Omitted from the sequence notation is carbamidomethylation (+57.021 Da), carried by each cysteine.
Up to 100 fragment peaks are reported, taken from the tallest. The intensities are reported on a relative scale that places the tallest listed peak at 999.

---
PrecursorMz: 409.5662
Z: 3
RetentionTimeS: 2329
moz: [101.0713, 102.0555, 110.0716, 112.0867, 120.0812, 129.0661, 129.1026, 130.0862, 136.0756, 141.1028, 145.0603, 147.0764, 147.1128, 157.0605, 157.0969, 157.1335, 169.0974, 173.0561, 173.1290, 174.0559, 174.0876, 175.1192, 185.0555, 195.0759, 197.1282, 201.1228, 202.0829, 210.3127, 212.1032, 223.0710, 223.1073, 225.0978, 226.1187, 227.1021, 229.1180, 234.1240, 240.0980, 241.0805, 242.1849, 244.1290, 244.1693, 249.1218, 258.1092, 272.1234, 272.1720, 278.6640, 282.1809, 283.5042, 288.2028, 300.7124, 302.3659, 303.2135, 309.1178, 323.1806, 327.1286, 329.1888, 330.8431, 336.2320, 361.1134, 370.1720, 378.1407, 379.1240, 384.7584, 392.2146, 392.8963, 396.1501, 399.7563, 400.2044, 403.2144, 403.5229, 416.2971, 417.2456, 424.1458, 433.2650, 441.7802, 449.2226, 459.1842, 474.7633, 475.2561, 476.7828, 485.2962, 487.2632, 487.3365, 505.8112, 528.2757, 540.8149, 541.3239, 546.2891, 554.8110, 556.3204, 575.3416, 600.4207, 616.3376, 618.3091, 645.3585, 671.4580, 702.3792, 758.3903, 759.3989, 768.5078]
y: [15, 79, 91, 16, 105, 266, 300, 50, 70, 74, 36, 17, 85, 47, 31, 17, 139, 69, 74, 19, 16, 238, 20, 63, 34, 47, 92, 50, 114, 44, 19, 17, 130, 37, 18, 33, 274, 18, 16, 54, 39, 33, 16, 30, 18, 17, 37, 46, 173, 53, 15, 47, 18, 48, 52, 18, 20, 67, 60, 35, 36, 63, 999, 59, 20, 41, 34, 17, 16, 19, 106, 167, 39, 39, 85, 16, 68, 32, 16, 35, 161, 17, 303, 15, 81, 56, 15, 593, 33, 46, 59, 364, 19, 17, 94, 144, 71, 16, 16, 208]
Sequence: EQSNPALAIKR
Match probability: 99%
Modified residues: none
Theoretical neutral mass: 1225.6779 Da
Protein match: Cyclin-dependent kinase 7 (CDK7, P50613)
Position in protein: 319-329
Measured neutral mass: 1225.677 Da
Assigned peaks: {"175.12": "y1", "303.21": "y2", "416.30": "y3", "487.34": "y4", "244.17": "y4++", "600.42": "y5", "300.71": "y5++", "671.46": "y6", "336.23": "y6++", "768.51": "y7", "384.76": "y7++", "441.78": "y8++", "485.30": "y9++", "258.11": "b2", "459.18": "b4", "433.27": "y8-NH3++", "476.78": "y9-NH3++", "540.81": "y10-NH3++", "240.10": "b2-H2O", "241.08": "b2-NH3", "327.13": "b3-H2O", "102.06": "a1", "141.10": "internal-PA-CO", "169.10": "internal-PA", "174.09": "internal-SN-CO", "202.08": "internal-SN", "212.10": "internal-NP", "242.18": "internal-IK", "282.18": "internal-PAL", "370.17": "internal-SNPA", "101.07": "immonium Q", "112.09": "immonium R-NH3"}

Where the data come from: Species of origin: Homo sapiens. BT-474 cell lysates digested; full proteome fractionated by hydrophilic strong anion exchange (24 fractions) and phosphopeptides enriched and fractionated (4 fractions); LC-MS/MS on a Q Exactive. Sample details: material: cultured breast cancer cells. The enzyme used for digestion was trypsin. The peptide ions were fragmented by HCD.